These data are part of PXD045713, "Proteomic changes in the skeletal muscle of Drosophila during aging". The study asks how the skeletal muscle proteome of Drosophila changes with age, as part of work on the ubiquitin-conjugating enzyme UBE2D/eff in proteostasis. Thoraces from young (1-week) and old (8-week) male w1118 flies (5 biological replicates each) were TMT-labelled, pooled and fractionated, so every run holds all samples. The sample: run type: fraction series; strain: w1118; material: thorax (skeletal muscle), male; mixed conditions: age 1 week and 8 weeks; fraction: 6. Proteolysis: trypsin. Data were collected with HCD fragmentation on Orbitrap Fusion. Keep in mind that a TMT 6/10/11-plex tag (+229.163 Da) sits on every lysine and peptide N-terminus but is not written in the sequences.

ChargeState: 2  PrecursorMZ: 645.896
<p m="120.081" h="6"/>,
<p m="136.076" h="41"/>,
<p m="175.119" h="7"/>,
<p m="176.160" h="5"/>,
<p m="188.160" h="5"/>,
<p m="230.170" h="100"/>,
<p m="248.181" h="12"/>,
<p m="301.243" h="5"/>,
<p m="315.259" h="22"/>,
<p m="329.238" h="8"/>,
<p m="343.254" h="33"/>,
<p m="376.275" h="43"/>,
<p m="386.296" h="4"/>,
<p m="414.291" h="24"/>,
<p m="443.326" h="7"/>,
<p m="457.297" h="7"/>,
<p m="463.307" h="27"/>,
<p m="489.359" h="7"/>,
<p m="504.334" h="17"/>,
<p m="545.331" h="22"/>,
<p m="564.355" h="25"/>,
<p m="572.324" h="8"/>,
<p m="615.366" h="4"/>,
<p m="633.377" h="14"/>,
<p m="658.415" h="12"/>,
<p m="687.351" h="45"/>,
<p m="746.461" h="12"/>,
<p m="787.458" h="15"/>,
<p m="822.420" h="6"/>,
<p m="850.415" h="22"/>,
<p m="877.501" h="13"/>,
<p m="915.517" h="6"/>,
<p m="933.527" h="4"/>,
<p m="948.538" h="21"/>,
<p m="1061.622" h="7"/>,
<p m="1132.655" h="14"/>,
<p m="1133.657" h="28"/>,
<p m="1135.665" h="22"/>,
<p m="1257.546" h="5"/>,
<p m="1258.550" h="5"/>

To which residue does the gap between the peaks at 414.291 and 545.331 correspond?
The spacing comes out at 131.040. That corresponds to methionine (M), residue mass 131.040.

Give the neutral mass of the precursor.
Computed: 1289.777 Da. Method: (m/z − 1.00728) × 2.

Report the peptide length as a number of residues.
Its length is 7 residues.

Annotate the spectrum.
mz,ion
376.275,y1
504.334,y2
633.377,y3
746.461,y4
877.501,y5
948.538,y6
343.254,b1
414.291,b2
545.331,b3
658.415,b4
787.458,b5
915.517,b6
615.366,y3-H2O
315.259,a1
386.296,a2
230.170,intact tag

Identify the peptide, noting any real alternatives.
{"LAMLEQK": 0.99}

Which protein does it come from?
CLIP-associating protein (chb, Q9NBD7), residues 218 to 224.